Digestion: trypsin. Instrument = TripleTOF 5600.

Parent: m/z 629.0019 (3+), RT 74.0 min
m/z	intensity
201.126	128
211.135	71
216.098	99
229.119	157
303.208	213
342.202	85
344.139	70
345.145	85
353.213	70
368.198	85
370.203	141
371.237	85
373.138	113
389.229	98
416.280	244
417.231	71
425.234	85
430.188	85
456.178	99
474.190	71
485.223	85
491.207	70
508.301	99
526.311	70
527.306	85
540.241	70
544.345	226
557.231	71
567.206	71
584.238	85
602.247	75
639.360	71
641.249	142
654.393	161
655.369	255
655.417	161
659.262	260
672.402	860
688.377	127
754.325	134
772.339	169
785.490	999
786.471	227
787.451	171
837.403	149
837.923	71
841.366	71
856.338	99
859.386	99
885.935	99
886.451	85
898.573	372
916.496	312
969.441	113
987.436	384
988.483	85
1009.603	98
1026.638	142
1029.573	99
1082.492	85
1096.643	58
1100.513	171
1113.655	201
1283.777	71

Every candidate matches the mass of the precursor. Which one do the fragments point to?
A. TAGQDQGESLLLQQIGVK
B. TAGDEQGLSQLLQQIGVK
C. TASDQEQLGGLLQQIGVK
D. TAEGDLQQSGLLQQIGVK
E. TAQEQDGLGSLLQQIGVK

B, peptide TAGDEQGLSQLLQQIGVK.

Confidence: 99%
Peak labels: y7 = 785.490, y6 = 672.402, b10 = 987.436, y8 = 898.573, b7 = 659.262, y6-17 = 655.369, y4 = 416.280, y5 = 544.345, y3 = 303.208, y10 = 1113.655, b11 = 1100.513, b8 = 772.339, y9 = 1026.638, b7-18 = 641.249, b8-18 = 754.325, b10-18 = 969.441, int. DEQ = 373.138, int. SQ = 216.098, b9 = 859.386, b5-18 = 456.178, y9-17 = 1009.603, b4 = 345.145, b6-18 = 584.238, b11-18 = 1082.492, b6 = 602.247, b9-18 = 841.366, b5 = 474.190, y12 = 1283.777, y10-17 = 1096.643